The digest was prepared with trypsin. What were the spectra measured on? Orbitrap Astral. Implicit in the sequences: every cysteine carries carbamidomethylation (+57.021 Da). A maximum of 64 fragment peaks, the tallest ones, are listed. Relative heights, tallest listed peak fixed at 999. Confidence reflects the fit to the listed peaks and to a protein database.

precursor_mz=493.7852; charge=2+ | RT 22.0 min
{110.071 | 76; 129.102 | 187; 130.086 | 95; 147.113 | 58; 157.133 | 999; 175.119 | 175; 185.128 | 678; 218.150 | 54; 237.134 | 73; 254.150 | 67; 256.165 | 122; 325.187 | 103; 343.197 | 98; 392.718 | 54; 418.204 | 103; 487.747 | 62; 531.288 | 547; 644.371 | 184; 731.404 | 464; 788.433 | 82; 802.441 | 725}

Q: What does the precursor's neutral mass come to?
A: Take the m/z, subtract 1.00728, multiply what remains by 2, and you get 985.556 Da.

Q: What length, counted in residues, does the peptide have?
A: It has 9 residues.

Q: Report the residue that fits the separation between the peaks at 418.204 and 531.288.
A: The match is leucine or isoleucine (L/I): gap 113.084, residue mass 113.084.

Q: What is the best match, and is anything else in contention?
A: ALASIIQDR [0.99]

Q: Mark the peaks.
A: 157.133 a2 | 175.119 y1 | 185.128 b2 | 256.165 b3 | 325.187 b4-18 | 343.197 b4 | 392.718 y7-18^2 | 418.204 y3 | 531.288 y4 | 644.371 y5 | 731.404 y6 | 802.441 y7